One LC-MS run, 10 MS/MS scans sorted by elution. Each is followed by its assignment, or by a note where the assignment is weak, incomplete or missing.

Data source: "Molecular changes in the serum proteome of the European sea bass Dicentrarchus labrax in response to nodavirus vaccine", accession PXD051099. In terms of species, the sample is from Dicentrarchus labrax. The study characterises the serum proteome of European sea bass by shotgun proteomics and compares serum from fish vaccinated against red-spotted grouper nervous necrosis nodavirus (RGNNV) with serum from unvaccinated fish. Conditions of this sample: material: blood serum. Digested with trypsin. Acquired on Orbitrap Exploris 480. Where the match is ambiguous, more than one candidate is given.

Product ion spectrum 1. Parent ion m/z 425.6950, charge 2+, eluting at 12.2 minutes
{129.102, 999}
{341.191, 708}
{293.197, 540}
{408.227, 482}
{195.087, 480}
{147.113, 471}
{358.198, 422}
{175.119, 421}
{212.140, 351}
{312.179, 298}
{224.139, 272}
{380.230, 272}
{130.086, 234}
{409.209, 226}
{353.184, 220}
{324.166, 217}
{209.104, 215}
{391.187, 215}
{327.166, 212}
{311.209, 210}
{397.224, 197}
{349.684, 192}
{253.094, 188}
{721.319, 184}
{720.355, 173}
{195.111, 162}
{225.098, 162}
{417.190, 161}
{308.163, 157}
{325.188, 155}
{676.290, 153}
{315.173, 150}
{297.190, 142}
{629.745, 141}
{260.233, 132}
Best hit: no peptide assigned

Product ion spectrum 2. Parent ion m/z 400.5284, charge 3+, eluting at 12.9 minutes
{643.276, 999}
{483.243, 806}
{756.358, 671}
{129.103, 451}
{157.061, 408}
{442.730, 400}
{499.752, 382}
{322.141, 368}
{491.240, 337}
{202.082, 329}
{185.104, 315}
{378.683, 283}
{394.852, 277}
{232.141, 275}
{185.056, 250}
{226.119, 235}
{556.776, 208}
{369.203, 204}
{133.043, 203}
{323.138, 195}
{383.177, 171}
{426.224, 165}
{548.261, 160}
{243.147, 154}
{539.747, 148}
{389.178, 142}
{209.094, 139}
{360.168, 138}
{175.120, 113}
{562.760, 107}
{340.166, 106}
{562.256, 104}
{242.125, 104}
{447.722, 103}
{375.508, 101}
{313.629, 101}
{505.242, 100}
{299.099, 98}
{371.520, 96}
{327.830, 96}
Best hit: SNNKLC(cam)GGHGR [0.99]
Chemical formula: C46H78N20O16S
Theoretical neutral mass: 1198.5625 Da
Backbone bonds with an ion: 10 of 10
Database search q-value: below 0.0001
Organism: Dicentrarchus labrax
Residues the ladder does not order: none
Assigned peaks:
643.276: y6
483.243: y5
756.358: y7
442.730: y8^2
499.752: y9^2
322.141: y6^2
491.240: y9-NH3^2
202.082: b2
185.104: y3^2
378.683: y7^2
394.852: parent-NH3^3
232.141: y2
185.056: b2-NH3
556.776: y10^2
369.203: y3
133.043: immonium C(cam)
426.224: y4
548.261: y10-NH3^2
243.147: internal NK
175.120: y1
242.125: y5^2
313.629: y6-NH3^2
299.099: b3-NH3
371.520: y10^3

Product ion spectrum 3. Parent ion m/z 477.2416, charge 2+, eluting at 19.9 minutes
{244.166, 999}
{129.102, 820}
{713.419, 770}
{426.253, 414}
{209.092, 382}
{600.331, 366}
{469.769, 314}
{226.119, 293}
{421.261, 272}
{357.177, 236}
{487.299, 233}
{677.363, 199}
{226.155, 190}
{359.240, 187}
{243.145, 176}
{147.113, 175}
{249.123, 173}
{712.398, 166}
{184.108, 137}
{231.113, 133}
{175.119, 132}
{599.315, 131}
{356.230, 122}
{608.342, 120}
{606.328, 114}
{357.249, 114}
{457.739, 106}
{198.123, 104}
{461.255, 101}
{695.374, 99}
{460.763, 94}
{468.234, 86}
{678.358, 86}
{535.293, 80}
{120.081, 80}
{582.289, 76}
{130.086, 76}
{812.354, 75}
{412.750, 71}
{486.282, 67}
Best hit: EFAAMKEK [0.90]
Chemical formula: C42H68N10O13S
Theoretical neutral mass: 952.4688 Da
Backbone bonds with an ion: 4 of 7
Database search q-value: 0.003
Organism: Dicentrarchus labrax
Residues the ladder does not order: E1-F2, M5-E7
Assigned peaks:
129.102: y1-H2O
677.363: y6
147.113: y1
249.123: a2
606.328: y5
468.234: parent-H2O^2
535.293: y4
120.081: immonium F
130.086: y1-NH3

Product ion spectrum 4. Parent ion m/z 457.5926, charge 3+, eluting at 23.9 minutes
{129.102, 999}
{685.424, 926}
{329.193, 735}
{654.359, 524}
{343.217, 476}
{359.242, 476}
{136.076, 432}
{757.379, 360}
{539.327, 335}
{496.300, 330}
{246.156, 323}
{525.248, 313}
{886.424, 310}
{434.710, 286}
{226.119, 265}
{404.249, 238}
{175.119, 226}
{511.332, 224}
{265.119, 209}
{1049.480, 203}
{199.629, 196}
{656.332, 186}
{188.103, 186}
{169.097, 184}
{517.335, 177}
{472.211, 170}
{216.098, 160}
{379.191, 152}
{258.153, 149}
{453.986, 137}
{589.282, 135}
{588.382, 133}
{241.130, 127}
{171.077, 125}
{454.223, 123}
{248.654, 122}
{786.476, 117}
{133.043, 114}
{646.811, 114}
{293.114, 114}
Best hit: NTQQLTPAIKEK [0.99]
Chemical formula: C59H103N17O20
Theoretical neutral mass: 1369.7565 Da
Backbone bonds with an ion: 7 of 11
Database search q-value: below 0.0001
Residues the ladder does not order: N1-T2, K10-K12
Assigned peaks:
129.102: y1-H2O
685.424: y6
343.217: y6^2
404.249: y3
188.103: a2
517.335: y4
472.211: b4
216.098: b2
588.382: y5
786.476: y7

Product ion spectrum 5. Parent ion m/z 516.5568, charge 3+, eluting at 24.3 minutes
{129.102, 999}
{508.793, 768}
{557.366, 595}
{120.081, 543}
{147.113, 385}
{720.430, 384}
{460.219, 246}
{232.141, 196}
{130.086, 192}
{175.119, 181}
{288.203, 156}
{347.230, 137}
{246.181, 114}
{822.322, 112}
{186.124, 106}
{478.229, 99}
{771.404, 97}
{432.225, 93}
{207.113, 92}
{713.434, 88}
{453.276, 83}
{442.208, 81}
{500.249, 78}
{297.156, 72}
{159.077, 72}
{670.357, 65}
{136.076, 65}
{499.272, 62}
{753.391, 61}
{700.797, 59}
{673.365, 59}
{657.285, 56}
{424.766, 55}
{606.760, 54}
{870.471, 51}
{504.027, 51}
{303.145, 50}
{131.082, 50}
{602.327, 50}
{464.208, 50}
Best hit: FSTFDKDQDSSDR [0.99]
Chemical formula: C64H94N18O27
Theoretical neutral mass: 1546.6536 Da
Backbone bonds with an ion: 6 of 12
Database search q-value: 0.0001
Organism: Dicentrarchus labrax
Residues the ladder does not order: F4-K6, D7-D9, S10-D12
Assigned peaks:
120.081: immonium F
175.119: y1
822.322: y7
207.113: a2
700.797: y12^2
657.285: y11^2
606.760: y10^2
464.208: y4

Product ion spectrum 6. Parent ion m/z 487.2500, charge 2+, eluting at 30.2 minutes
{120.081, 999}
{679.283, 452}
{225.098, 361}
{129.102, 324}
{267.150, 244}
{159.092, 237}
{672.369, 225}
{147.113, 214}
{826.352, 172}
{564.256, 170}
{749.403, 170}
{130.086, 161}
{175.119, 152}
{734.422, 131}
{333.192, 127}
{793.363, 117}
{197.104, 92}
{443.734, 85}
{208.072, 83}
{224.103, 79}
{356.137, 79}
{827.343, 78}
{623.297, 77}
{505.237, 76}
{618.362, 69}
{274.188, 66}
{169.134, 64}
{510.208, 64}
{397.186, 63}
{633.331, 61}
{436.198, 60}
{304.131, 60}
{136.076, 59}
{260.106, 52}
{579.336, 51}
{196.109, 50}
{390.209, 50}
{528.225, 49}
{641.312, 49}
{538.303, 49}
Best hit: SHMATLWK [0.99]
Chemical formula: C44H68N12O11S
Theoretical neutral mass: 972.4851 Da
Backbone bonds with an ion: 6 of 7
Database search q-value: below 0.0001
Organism: Dicentrarchus labrax
Residues the ladder does not order: A4-T5
Assigned peaks:
225.098: b2
129.102: y1-H2O
159.092: immonium W
147.113: y1
749.403: y6
130.086: y1-NH3
333.192: y2
197.104: a2
443.734: y7^2
356.137: b3
623.297: b6-H2O
618.362: y5
304.131: internal MAT
528.225: b5
641.312: b6
Looks chimeric with: FFDQC(cam)TR, charge 2, m/z 487.21; its peaks: y1 175.119, y3 436.198, y4 564.256, y5 679.283, y6 826.352

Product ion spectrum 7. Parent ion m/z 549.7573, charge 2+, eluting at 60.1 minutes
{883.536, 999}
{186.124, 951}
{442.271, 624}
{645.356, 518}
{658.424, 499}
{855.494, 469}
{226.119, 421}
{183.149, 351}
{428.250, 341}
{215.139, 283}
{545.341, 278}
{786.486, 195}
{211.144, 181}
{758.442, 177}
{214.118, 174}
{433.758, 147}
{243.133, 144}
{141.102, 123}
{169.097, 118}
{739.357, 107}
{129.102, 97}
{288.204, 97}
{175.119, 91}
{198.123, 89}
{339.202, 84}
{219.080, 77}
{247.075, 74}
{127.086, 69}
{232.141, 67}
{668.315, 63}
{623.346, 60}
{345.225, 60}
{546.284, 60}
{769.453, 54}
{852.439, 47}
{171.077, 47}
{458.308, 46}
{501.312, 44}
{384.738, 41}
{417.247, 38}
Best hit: DMLAMAQYR [0.90]
Chemical formula: C46H75N13O14S2
Theoretical neutral mass: 1097.4998 Da
Backbone bonds with an ion: 4 of 8
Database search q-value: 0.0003
Organism: Dicentrarchus labrax
Residues the ladder does not order: D1-M2, M5-Y8
Assigned peaks:
739.357: y6
175.119: y1
219.080: a2
247.075: b2
668.315: y5
852.439: y7
Looks chimeric with: NVPQLSLIGR, charge 2, m/z 548.83; its peaks: b2 214.118, y2 232.141, y3 345.225, y4 458.308, y5 545.341, y6 658.424, y7 786.486, y8 883.536

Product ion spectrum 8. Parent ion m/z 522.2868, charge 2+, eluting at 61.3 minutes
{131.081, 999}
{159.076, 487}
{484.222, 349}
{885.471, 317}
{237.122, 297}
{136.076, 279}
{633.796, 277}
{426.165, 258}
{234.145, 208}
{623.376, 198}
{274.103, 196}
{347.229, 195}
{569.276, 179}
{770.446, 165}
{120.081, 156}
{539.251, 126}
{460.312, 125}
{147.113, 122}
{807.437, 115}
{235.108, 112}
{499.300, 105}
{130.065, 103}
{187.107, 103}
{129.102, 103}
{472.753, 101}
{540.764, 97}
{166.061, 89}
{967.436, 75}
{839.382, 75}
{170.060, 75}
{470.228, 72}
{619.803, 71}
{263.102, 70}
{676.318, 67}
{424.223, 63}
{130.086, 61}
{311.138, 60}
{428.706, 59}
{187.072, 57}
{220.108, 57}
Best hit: KC(cam)ASHISLK [0.60] / IC(cam)FTYVIK [0.05]
More than one sequence is compatible with the scan.
Assigned peaks (top candidate):
347.229: y3
460.312: y4
147.113: y1
129.102: y1-H2O
130.086: y1-NH3

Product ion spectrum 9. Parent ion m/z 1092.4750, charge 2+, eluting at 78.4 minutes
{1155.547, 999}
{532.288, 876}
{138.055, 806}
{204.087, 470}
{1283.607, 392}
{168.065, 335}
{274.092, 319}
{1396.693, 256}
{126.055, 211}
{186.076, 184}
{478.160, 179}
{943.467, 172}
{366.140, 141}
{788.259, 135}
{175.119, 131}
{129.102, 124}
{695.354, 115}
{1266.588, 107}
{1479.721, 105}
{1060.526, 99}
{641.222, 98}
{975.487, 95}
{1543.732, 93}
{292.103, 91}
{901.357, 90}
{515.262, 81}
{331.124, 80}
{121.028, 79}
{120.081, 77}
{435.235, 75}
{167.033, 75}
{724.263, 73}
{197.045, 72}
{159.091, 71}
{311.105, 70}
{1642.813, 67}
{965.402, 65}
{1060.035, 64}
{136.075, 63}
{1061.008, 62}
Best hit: DSQM(ox)YM(ox)IQPDTFYPPYR [0.99]
Chemical formula: C98H138N22O31S2
Theoretical neutral mass: 2182.9340 Da
Backbone bonds with an ion: 11 of 16
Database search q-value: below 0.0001
Organism: Dicentrarchus labrax
Residues the ladder does not order: D1-Q3, P9-D10, T11-F12, P15-Y16
Assigned peaks:
1155.547: y9
532.288: y4
1283.607: y10
1396.693: y11
478.160: b4
943.467: y7
788.259: b6
175.119: y1
695.354: y5
1266.588: y10-NH3
1479.721: y12-CH4SO
641.222: b5
1543.732: y12
515.262: y4-NH3
331.124: b3
120.081: immonium F
435.235: y3
724.263: b6-CH4SO
311.105: internal M(ox)Y
965.402: b8-CH4SO
136.075: immonium Y

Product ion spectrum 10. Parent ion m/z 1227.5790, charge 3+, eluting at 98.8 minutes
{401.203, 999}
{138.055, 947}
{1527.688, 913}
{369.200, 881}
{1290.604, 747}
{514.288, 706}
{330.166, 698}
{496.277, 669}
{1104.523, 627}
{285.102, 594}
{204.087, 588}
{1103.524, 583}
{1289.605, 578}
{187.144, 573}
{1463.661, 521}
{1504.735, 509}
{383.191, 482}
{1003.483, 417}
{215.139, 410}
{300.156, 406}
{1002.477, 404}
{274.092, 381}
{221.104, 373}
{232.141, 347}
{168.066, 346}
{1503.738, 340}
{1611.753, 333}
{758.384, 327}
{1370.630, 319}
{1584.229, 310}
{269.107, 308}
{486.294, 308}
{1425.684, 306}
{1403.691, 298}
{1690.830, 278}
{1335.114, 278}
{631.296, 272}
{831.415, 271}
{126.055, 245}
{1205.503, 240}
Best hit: TLDALIGAGEAGTYDFVFIDADKFNYDRYYEK [0.90]
Chemical formula: C170H242N38O54
Theoretical neutral mass: 3679.7359 Da
Backbone bonds with an ion: 11 of 31
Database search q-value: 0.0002
Organism: Dicentrarchus labrax
Residues the ladder does not order: T1-L2, G7-A8, G9-E10, G12-D20, A21-D22, K23-D27, R28-K32
Assigned peaks:
401.203: b4
1527.688: y26^2
514.288: b5
330.166: b3
496.277: b5-H2O
187.144: a2
1463.661: y24^2
383.191: b4-H2O
215.139: b2
300.156: internal LDA
1611.753: y12
758.384: y5
1370.630: y22^2
1584.229: y27^2
486.294: a5
1425.684: y10
1335.114: y21^2